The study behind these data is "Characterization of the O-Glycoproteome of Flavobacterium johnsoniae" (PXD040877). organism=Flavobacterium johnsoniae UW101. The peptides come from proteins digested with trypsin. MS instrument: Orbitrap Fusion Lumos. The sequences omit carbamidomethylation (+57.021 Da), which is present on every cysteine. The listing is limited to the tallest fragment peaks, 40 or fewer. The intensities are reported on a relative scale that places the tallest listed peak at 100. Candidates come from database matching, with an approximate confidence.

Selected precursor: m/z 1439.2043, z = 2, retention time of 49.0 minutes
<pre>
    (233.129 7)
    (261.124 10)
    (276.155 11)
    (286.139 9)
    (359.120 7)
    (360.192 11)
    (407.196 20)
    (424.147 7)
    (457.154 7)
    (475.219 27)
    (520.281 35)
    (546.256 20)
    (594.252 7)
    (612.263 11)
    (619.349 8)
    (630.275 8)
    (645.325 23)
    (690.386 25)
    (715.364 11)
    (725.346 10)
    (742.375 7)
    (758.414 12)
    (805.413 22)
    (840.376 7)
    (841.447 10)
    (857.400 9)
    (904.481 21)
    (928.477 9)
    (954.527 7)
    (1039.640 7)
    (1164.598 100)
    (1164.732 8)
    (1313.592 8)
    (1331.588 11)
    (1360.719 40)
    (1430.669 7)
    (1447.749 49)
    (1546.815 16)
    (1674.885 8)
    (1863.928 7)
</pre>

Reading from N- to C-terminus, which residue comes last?
K, that is, lysine.

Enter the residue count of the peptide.
The peptide is 29 residues long.

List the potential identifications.
IGEGDTGLNTGGMGAVSPVPYVDAVLMEK 99%

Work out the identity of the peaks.
233.129 -> int. PY-CO | 261.124 -> int. PY | 276.155 -> y2+ | 286.139 -> int. VDA | 359.120 -> int. GEGD | 360.192 -> int. VPY | 407.196 -> y3+ | 475.219 -> int. PYVD | 520.281 -> y4+ | 546.256 -> int. PYVDA | 612.263 -> b7-H2O+ | 619.349 -> y5+ | 630.275 -> b7+ | 645.325 -> int. PYVDAV | 690.386 -> y6+ | 725.346 -> b8-H2O+ | 805.413 -> y7+ | 840.376 -> b9-NH3+ | 857.400 -> b9+ | 904.481 -> y8+ | 1164.598 -> y10+ | 1331.588 -> b15+ | 1360.719 -> y12+ | 1430.669 -> b16+ | 1447.749 -> y13+ | 1546.815 -> y14+ | 1674.885 -> y16+

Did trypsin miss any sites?
No missed cleavages.

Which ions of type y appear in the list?
y2, y3, y4, y5, y6, y7, y8, y10, y12, y13, y14 and y16.

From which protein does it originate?
Phosphoribosylamine--glycine ligase (purD, A5FL49), residues 222 to 250.

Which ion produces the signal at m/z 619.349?
Peak at m/z 619.349, assigned y5+: the last 5 residues (VLMEK), charge 1+.